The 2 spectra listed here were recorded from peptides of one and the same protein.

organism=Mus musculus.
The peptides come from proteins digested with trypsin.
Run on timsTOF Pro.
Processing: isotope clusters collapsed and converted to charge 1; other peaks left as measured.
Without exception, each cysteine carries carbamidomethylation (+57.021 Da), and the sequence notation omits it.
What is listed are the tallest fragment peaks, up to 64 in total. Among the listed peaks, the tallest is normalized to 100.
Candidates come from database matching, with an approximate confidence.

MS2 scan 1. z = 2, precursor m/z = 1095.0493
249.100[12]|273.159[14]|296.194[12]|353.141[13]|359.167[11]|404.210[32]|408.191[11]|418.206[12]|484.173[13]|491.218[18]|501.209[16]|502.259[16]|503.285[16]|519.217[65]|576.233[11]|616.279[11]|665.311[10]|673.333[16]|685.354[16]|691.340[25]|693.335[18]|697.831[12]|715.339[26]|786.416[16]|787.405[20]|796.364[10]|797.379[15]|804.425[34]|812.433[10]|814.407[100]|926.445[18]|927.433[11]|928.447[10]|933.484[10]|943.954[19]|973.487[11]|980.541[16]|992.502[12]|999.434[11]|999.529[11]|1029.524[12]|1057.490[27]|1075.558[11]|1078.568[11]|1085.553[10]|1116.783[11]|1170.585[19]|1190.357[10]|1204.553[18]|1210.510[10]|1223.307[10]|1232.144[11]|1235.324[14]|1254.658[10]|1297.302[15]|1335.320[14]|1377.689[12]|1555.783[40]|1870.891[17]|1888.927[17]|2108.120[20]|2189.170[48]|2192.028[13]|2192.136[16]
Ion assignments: 404.210 is y4, 503.285 is y5 +V, 691.340 is y7 +GM, 804.425 is y8 +L, 519.217 is b5, 715.339 is b7 +PV, 814.407 is b8 +V, 928.447 is b9 +N, 1057.490 is b10 +E, 1555.783 is b16, 673.333 is y7-H2O, 786.416 is y8-H2O, 787.405 is y8-NH3, 501.209 is b5-H2O, 797.379 is b8-NH3, 296.194 is int. PVV
Call: GFDQAPVVNESGAILGMVTLGN
Match probability: 0.99

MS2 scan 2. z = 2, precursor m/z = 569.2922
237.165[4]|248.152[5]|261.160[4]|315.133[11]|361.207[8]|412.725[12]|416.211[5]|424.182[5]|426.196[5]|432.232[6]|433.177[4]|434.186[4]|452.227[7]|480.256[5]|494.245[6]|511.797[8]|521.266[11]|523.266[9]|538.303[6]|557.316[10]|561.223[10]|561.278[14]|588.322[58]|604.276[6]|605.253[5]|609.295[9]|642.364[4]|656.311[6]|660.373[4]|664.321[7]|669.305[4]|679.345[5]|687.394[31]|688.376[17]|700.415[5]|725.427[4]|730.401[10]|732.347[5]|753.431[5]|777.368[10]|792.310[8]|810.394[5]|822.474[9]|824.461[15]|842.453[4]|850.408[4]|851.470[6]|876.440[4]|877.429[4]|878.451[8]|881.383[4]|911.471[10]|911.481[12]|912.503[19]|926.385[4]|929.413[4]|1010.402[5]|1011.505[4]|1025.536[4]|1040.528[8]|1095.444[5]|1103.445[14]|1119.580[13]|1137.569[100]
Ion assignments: 432.232 is y3 +AWR, 588.322 is y5 +GV, 687.394 is y6 +V, 824.461 is y7 +H, 412.725 is y7++, 911.481 is y8 +S, 1040.528 is y9 +E, 433.177 is b4-H2O, 1137.569 is precursor
Call: PESHVGVAWR
Match probability: 0.99

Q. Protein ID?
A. Cystathionine beta-synthase (Cbs, Q91WT9).

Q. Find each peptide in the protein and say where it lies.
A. PESHVGVAWR (197-206), GFDQAPVVNESGAILGMVTLGN (438-459).

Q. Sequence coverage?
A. 6% coverage, from 32 of 561 residues.